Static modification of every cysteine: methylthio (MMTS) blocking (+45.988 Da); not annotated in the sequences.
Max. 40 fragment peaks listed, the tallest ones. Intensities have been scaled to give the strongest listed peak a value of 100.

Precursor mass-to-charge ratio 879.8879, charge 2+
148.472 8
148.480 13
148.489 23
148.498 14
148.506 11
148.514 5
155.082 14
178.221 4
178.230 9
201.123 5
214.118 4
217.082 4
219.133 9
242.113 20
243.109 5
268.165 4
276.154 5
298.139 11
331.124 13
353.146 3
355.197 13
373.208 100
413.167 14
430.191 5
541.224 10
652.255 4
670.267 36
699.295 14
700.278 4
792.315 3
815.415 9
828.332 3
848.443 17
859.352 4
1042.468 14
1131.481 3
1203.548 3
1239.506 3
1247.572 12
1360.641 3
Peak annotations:
y_2 +SL 219.133
y_3 +G 276.154
y_4 +P 373.208
y_11 1042.468
b_2 +SE 217.082
b_3 +N 331.124
b_4 +V 430.191
y_2-H2O 201.123
y_4-H2O 355.197
b_4-NH3 413.167
b_5-H2O 541.224
b_7-H2O 699.295
b_7-NH3 700.278
b_13-H2O 1239.506
internal PG 155.082
internal NV 214.118
internal PGS 242.113
internal PAE 298.139
Candidates:
#1 SENVEGTPAEDGAEPGSL (very likely, 90%)
Modified residues: none
Chemical formula: C71H111N19O33
Calculated mass: 1757.7592 Da
Error: +1.2 ppm
Intensity explained: 57%
Backbone bonds with an ion: 7 of 17
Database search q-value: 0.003
Source protein: DNA topoisomerase 2-alpha (Top2a, Q01320)
Organism: Mus musculus
Observed mass: 1757.761 Da

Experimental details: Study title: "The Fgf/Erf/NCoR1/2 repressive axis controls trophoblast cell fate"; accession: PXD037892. This one is from Mus musculus. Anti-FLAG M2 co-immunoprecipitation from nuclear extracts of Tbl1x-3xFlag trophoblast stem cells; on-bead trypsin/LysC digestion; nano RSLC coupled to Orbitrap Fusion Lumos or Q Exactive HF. Recorded for this sample: strain: TSGFP trophoblast stem cell line; material: trophoblast stem cells; genotype: Tbl1x-3xFlag overexpression; treatment: PD0325901; dose: 3 µM; extract: anti-FLAG co-immunoprecipitation of nuclear extract, on-bead digest; method: Orbitrap Fusion Lumos. The digestion used trypsin. Fragmentation by HCD.